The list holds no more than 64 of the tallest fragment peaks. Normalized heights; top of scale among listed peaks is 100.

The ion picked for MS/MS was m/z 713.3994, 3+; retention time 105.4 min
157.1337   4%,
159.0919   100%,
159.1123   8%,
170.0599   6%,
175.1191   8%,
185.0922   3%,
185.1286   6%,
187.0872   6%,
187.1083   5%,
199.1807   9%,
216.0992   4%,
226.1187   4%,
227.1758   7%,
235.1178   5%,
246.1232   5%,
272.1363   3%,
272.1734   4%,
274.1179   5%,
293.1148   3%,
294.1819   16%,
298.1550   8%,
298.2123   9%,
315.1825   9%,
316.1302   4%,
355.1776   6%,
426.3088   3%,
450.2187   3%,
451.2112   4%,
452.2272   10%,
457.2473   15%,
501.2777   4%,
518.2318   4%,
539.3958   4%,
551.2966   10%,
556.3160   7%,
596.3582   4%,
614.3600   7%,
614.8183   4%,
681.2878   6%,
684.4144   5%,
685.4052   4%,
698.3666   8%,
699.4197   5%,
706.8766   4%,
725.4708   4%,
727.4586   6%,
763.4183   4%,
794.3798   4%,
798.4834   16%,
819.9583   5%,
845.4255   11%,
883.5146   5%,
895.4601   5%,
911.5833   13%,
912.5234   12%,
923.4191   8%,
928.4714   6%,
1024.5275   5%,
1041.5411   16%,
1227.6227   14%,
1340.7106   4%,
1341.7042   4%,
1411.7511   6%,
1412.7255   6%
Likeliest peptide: VSWKLIALWENNKVYFK [99%]
Modified residues: none; Molecular formula: C105H156N24O24; Intensity explained: 64%; Bonds covered: 13 of 16; Measured neutral mass: 2137.176 Da; Order taken from the database: V1-S2, E10-N11, F16-K17
Identified fragments:
immonium W: 159.0919
b7: 798.4834
y2: 294.1819
y8: 1041.5411
y3: 457.2473
y9: 1227.6227
b8: 911.5833
internal LIA: 298.2123
internal WK: 315.1825
internal LI-28: 199.1807
a2: 159.1123
y4: 556.3160
internal LI: 227.1758
b5: 614.3600
internal IA: 185.1286
b6: 727.4586
b3-18: 355.1776
y11: 1411.7511
y14(2+): 883.5146
internal SW: 274.1179
internal SW-28: 246.1232
b2: 187.1083
y5: 684.4144
y7-17: 895.4601
y8-17: 1024.5275
internal IA-28: 157.1337
b5-18: 596.3582
b11 isotope: 1341.7042
b4: 501.2777
b11: 1340.7106
internal WE: 316.1302
internal KLIA: 426.3088

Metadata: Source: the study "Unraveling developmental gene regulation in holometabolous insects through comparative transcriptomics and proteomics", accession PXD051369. Sample source (organism): Bombyx mori. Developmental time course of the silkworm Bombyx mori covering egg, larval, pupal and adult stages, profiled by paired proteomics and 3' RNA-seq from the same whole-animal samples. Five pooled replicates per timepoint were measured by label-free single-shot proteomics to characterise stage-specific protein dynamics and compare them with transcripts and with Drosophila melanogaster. Sample conditions: material: whole animal; time: egg, freshly laid (white); stage: egg. Proteins were subjected to digestion with trypsin. For these measurements the instrument was Orbitrap Exploris 480 and fragmentation was done by HCD.